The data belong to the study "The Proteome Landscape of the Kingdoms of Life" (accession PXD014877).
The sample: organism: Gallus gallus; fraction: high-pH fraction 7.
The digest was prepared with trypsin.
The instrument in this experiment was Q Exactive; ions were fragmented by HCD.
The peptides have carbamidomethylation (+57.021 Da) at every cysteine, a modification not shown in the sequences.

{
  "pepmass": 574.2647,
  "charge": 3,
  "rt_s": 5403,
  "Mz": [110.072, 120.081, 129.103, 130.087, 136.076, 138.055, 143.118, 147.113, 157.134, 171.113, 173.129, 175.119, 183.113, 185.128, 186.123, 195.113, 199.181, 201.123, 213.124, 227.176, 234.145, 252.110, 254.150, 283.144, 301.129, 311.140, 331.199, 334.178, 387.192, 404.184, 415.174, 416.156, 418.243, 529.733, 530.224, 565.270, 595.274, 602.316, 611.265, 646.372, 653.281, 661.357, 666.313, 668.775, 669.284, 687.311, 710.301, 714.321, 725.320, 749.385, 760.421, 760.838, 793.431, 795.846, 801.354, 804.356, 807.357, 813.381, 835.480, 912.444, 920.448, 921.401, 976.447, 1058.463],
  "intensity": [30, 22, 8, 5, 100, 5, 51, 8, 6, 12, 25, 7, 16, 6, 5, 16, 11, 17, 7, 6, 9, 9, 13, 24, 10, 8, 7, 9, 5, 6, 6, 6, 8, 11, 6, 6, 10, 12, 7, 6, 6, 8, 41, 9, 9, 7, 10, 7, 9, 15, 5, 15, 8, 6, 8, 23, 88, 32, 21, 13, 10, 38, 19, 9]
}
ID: LSALDYHNPGGFNCR, probability 0.99
Formula: C74H109N23O23S
Monoisotopic mass: 1719.7787 Da
Precursor error: -3.8 ppm
Intensity explained: 53%
Backbone bonds with an ion: 11 of 14
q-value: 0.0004
Fragment assignments: {"175.119": "y1", "653.281": "y5", "710.301": "y6", "807.357": "y7", "404.184": "y7^2", "921.401": "y8", "1058.463": "y9", "529.733": "y9^2", "611.265": "y10^2", "668.775": "y11^2", "725.320": "y12^2", "760.838": "y13^2", "804.356": "y14^2", "201.123": "b2", "795.846": "y14-NH3^2", "183.113": "b2-H2O", "254.150": "b3-H2O", "173.129": "a2", "157.134": "internal-AL-CO", "185.128": "internal-AL", "252.110": "internal-HN", "301.129": "internal-YH", "415.174": "internal-YHN", "416.156": "internal-DYH", "110.072": "imm(H)", "120.081": "imm(F)", "136.076": "imm(Y)"}
Apparently also in the isolation window: GIYFADM[Oxidation]VSK, 2+, precursor 573.78. Ions: y1 147.113, b2 171.113, y2 234.145, b3 334.178, y5 595.274, y6 666.313, y7 813.381, y8 976.447